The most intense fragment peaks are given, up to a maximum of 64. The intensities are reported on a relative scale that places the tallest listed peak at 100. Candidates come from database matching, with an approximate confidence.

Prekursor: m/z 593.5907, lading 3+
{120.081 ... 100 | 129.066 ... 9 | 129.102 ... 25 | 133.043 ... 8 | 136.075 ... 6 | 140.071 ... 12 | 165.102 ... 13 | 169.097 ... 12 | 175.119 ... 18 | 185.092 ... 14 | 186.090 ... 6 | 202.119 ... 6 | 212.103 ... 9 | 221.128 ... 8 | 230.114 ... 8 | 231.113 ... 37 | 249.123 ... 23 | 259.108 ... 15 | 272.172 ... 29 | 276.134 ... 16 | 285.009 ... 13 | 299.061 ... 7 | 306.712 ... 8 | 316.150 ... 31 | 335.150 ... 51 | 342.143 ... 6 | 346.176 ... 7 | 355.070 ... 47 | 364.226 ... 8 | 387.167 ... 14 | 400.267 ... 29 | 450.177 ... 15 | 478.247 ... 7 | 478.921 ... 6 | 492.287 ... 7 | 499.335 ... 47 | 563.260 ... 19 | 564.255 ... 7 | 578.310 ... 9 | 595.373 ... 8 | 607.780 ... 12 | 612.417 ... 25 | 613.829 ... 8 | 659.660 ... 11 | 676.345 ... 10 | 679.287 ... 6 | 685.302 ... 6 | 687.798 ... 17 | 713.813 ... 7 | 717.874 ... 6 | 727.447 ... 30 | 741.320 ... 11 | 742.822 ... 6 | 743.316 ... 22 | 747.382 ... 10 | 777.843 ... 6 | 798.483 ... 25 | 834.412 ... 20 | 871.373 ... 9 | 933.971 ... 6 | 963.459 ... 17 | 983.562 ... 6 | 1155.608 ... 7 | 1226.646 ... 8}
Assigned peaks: 120.081 is immonium F, 335.150 is y2, 249.123 is a2, 743.316 is y13-NH3(2+), 834.412 is y7, 563.260 is y4, 175.119 is y1, 687.798 is y12(2+), 963.459 is y8, 259.108 is b2-H2O, 450.177 is y3, 387.167 is b3-H2O, 607.780 is y11(2+), 676.345 is y5, 747.382 is y6, 133.043 is immonium C(cam), 713.813 is b13-H2O(2+), 679.287 is y12-NH3(2+), 742.822 is y13-H2O(2+)
Interpretation: EFQC[Carbamidomethyl]GGHESALLDC[Carbamidomethyl]R
Reliability: 99%
Alternatives: none
Formula: C72H111N23O26S2; Calculated monoisotopic mass: 1777.7512 Da; Mass error: -0.5 ppm; Matched intensity: 38%; Stretches of unproven order: E1-Q3, G5-H7

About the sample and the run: The biological source of the sample is Dicentrarchus labrax. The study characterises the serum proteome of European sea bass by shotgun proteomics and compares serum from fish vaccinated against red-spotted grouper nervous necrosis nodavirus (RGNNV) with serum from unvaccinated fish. Serum proteins run briefly into SDS-PAGE, excised as a single band, trypsin digested; peptides separated by reverse-phase nanoLC (Vanquish Neo) and analysed label-free on an Orbitrap Exploris 480. Conditions of this sample: material: blood serum. Proteins were cut into peptides with trypsin. Measurements were performed with Orbitrap Exploris 480 as the instrument.